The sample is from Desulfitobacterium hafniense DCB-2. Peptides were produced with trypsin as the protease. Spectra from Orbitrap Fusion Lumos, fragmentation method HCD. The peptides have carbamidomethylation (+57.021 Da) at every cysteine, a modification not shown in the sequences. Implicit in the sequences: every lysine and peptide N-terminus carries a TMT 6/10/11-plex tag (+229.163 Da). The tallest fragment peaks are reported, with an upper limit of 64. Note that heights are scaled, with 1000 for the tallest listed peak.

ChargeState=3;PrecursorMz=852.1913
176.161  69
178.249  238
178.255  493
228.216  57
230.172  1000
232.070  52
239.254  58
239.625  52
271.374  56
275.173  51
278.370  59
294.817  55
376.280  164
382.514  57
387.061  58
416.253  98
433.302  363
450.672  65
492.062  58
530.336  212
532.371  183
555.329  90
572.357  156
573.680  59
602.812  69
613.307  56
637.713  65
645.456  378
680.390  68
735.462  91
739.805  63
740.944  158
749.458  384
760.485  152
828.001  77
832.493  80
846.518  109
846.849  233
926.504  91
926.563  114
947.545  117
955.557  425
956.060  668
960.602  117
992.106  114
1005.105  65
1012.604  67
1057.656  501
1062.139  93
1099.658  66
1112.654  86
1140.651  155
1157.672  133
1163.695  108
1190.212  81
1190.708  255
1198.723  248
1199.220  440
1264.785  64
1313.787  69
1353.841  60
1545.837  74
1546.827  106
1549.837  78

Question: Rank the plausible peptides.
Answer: WRPGAETLKPSLDLVGK
Estimated confidence: 99%

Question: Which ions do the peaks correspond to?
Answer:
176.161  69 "n/a"
178.249  238 "n/a"
178.255  493 "n/a"
228.216  57 "n/a"
230.172  1000 "intact tag"
232.070  52 "n/a"
239.254  58 "n/a"
239.625  52 "n/a"
271.374  56 "n/a"
275.173  51 "n/a"
278.370  59 "n/a"
294.817  55 "n/a"
376.280  164 "y1"
382.514  57 "n/a"
387.061  58 "n/a"
416.253  98 "b1"
433.302  363 "y2"
450.672  65 "n/a"
492.062  58 "n/a"
530.336  212 "n/a"
532.371  183 "y3"
555.329  90 "b2-NH3"
572.357  156 "b2"
573.680  59 "n/a"
602.812  69 "n/a"
613.307  56 "n/a"
637.713  65 "n/a"
645.456  378 "y4"
680.390  68 "n/a"
735.462  91 "n/a"
739.805  63 "n/a"
740.944  158 "b9-NH3²⁺"
749.458  384 "b9²⁺"
760.485  152 "y5"
828.001  77 "n/a"
832.493  80 "b11-H2O²⁺"
846.518  109 "precursor-NH3³⁺"
846.849  233 "precursor-NH3³⁺ isotope"
926.504  91 "n/a"
926.563  114 "n/a"
947.545  117 "n/a"
955.557  425 "b13²⁺"
956.060  668 "b13²⁺ isotope"
960.602  117 "y7"
992.106  114 "y15²⁺"
1005.105  65 "n/a"
1012.604  67 "n/a"
1057.656  501 "y8"
1062.139  93 "n/a"
1099.658  66 "n/a"
1112.654  86 "a8"
1140.651  155 "b8"
1157.672  133 "n/a"
1163.695  108 "n/a"
1190.212  81 "n/a"
1190.708  255 "n/a"
1198.723  248 "n/a"
1199.220  440 "n/a"
1264.785  64 "n/a"
1313.787  69 "n/a"
1353.841  60 "n/a"
1545.837  74 "n/a"
1546.827  106 "n/a"
1549.837  78 "n/a"

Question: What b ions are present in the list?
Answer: b1, b2, b8, b9 and b13.